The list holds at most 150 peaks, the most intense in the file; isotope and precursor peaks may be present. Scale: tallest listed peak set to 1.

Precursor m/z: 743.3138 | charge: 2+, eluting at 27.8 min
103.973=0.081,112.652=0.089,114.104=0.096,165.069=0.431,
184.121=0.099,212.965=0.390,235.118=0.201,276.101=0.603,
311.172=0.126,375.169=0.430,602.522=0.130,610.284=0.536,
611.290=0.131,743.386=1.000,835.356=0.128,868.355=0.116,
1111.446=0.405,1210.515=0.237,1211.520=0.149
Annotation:
internal-PH	235.118
b2	276.101
b3-CH4SO	311.172
b3	375.169
y5	610.284
y5 iso1	611.290
y7	868.355
y9	1111.446
y10	1210.515
y10 iso1	1211.520
Shortlist:
- M(+15.99)QVDQEEPHVEE [0.85]
Modifications: oxidation on M1 | Molecular formula: C60H92N16O26S | Monoisotopic mass: 1484.6089 Da | Intensity explained: 55% | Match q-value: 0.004 | Source protein: Heat shock 70 kDa protein 4 (HSPA4, E1BBY7) | Position in protein: 522-533 | Specificity: one end was not made by the enzyme

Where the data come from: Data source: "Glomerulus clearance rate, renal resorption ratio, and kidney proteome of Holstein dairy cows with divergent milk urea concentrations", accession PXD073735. The sample was taken from Bos taurus. The sample was digested using trypsin. Acquired on Q Exactive HF.